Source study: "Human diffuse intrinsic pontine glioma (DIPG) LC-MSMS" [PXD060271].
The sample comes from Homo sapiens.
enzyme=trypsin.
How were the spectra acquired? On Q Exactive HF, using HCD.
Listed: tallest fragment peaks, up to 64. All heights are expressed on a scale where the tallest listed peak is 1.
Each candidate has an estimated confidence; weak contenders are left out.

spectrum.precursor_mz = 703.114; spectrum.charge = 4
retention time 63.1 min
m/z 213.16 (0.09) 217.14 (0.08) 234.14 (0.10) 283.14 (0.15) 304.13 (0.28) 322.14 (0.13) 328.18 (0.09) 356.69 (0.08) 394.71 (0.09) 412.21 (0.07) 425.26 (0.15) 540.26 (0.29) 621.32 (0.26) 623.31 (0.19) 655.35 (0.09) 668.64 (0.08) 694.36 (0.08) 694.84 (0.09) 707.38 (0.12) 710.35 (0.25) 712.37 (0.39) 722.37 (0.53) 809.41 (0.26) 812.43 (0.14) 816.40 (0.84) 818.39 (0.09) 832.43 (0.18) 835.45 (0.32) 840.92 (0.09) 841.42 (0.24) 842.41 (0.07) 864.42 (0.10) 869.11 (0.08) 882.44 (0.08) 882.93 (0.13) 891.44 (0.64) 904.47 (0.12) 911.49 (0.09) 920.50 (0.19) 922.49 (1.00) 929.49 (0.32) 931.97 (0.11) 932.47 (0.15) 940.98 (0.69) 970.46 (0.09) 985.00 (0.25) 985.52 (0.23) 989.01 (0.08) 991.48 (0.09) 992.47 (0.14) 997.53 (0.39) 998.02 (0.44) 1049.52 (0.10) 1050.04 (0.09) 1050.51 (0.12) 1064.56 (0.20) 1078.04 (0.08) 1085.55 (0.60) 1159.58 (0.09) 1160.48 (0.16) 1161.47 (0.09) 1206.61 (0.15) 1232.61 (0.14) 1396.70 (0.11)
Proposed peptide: NGRPDYIIVTQRPLTDEEGTEHLR
Certainty: 99%
Alternative assignments: nothing close
Matched intensity: 48%; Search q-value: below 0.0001; Source protein: Aryl hydrocarbon receptor (AHR, P35869); Position in protein: 373-396; Neutral mass: 2808.427 Da; Stretches of unproven order: N1-R3, P4-D5, Y6-I7, Q11-R12, P13-D16, T20-E21, H22-R24
Annotated peaks:
m/z 213.16 (0.09) [int IV] 217.14 (0.08) [?] 234.14 (0.10) [?] 283.14 (0.15) [?] 304.13 (0.28) [?] 322.14 (0.13) [?] 328.18 (0.09) [b3] 356.69 (0.08) [y6^2+] 394.71 (0.09) [?] 412.21 (0.07) [y7-H2O^2+] 425.26 (0.15) [y3] 540.26 (0.29) [b5] 621.32 (0.26) [y21^4+] 623.31 (0.19) [?] 655.35 (0.09) [y5] 668.64 (0.08) [?] 694.36 (0.08) [y6-H2O] 694.84 (0.09) [?] 707.38 (0.12) [b12^2+] 710.35 (0.25) [?] 712.37 (0.39) [y6] 722.37 (0.53) [?] 809.41 (0.26) [?] 812.43 (0.14) [?] 816.40 (0.84) [b7] 818.39 (0.09) [?] 832.43 (0.18) [?] 835.45 (0.32) [?] 840.92 (0.09) [y14^2+] 841.42 (0.24) [y7] 842.41 (0.07) [?] 864.42 (0.10) [?] 869.11 (0.08) [?] 882.44 (0.08) [y15-H2O^2+] 882.93 (0.13) [y15-NH3^2+] 891.44 (0.64) [y15^2+] 904.47 (0.12) [?] 911.49 (0.09) [b8-H2O] 920.50 (0.19) [b16^2+] 922.49 (1.00) [?] 929.49 (0.32) [b8] 931.97 (0.11) [y16-H2O^2+] 932.47 (0.15) [y16-NH3^2+] 940.98 (0.69) [y16^2+] 970.46 (0.09) [y8] 985.00 (0.25) [b17^2+] 985.52 (0.23) [?] 989.01 (0.08) [y17-NH3^2+] 991.48 (0.09) [?] 992.47 (0.14) [?] 997.53 (0.39) [y17^2+] 998.02 (0.44) [?] 1049.52 (0.10) [b18^2+] 1050.04 (0.09) [?] 1050.51 (0.12) [?] 1064.56 (0.20) [?] 1078.04 (0.08) [b19^2+] 1085.55 (0.60) [?] 1159.58 (0.09) [?] 1160.48 (0.16) [?] 1161.47 (0.09) [?] 1206.61 (0.15) [?] 1232.61 (0.14) [y21-H2O^2+] 1396.70 (0.11) [?]